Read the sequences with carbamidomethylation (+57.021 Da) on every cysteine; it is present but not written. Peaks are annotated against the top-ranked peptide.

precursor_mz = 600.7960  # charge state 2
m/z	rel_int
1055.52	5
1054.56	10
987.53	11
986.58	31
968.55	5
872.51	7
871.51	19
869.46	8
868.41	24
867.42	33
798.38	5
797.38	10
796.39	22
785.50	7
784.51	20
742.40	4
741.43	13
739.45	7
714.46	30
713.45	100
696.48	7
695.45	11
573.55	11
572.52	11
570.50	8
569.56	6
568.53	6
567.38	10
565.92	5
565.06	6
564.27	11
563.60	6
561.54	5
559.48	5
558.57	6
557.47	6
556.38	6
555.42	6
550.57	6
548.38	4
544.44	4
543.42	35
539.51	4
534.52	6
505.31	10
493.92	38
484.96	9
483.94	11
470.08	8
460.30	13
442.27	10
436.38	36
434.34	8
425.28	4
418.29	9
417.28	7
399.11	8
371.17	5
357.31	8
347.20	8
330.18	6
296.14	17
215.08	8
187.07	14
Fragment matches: y4 460.30, y6 713.45, y6(2+) 357.31, y7 784.51, y8 871.51, y8(2+) 436.38, y9 986.58, y9(2+) 493.92, y10(2+) 543.42, b2 215.08, b3 330.18, b4 417.28, b7 741.43, b10 1054.56, y4-H2O 442.27, y6-H2O 695.45, y9-H2O 968.55, b4-H2O 399.11, b6-H2O 567.38, a2 187.07, y6 13C 714.46, b7 13C 742.40, y7 13C 785.50, y8 13C 872.51, y9 13C 987.53, b10 13C 1055.52
Likeliest peptide: DVDSAPRPSEK (0.99)
Modifications: none
Formula: C49H81N15O20
Precursor error: -0.7 ppm
Explained intensity: 58%
Backbone bonds with an ion: 7 of 10
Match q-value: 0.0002
Protein's organism: Saccharomyces cerevisiae
Measured neutral mass: 1199.577 Da

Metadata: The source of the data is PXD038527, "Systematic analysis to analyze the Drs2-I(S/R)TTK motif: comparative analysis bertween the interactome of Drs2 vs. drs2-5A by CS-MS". Derived from Saccharomyces cerevisiae. The sample: material: cells; treatment: DSSO crosslinking 2.5 mM; extract: GFP-Trap pull-down. The proteins were cleaved with trypsin. Mass spectrometer LTQ Orbitrap Velos, fragmentation CID. MS2 resolution: low (0.5 m/z tolerance).